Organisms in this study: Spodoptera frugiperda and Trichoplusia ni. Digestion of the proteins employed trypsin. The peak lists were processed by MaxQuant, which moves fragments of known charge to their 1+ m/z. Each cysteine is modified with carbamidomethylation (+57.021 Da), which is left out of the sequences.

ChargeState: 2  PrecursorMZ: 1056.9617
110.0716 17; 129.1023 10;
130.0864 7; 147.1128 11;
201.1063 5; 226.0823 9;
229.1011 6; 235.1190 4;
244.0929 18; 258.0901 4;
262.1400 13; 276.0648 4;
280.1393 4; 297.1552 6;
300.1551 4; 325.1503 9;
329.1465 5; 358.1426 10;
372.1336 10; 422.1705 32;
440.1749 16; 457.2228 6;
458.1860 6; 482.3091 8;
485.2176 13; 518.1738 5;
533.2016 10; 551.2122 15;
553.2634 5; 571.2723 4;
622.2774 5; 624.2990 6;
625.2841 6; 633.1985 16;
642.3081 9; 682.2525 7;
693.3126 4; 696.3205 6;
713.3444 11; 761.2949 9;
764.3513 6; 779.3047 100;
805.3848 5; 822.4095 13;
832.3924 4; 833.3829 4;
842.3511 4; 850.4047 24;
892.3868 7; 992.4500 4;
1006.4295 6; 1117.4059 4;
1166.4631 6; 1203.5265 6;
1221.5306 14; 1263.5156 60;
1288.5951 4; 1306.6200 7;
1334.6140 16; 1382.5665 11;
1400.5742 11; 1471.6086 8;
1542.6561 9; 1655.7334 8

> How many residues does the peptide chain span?
Peptide length = 18 residues.

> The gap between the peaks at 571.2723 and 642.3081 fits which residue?
Between the peaks lies a gap of 71.0358, matching alanine (A), for which the residue mass is 71.0371.

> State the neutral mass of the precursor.
The m/z less the proton mass (1.00728), all multiplied by 2, is 2111.909 Da.

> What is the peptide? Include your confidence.
ENVDLAAHPCNIPMECDK (prob. 99%)

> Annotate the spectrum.
ion	m/z
immonium H	110.0716
y1-H2O+	129.1023
y1-NH3+	130.0864
y1+	147.1128
internal-PM-CO	201.1063
b2-H2O+	226.0823
internal-PM	229.1011
internal-HP	235.1190
b2+	244.0929
internal-PC	258.0901
y2+	262.1400
internal-CD	276.0648
internal-AAH	280.1393
internal-DLA	300.1551
b3-H2O+	325.1503
internal-NVD	329.1465
internal-PME	358.1426
internal-PCN	372.1336
y3+	422.1705
b4-H2O+	440.1749
b4+	458.1860
internal-PCNI	485.2176
internal-PMEC	518.1738
y4-H2O+	533.2016
y4+	551.2122
b5-H2O+	553.2634
b5+	571.2723
b6-H2O+	624.2990
b6-NH3+	625.2841
internal-PMECD	633.1985
b6+	642.3081
y5+	682.2525
b7-NH3+	696.3205
b7+	713.3444
y6-H2O+	761.2949
y6+	779.3047
a8+	822.4095
b8-H2O+	832.3924
b8-NH3+	833.3829
b8+	850.4047
y7+	892.3868
y8+	1006.4295
y9+	1166.4631
b11-H2O+	1203.5265
b11+	1221.5306
y10+	1263.5156
a12+	1306.6200
b12+	1334.6140
y11-H2O+	1382.5665
y11+	1400.5742
y12+	1471.6086
y13+	1542.6561
y14+	1655.7334

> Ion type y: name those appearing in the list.
y1, y2, y3, y4, y5, y6, y7, y8, y9, y10, y11, y12, y13 and y14.

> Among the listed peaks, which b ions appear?
b2, b4, b5, b6, b7, b8, b11 and b12.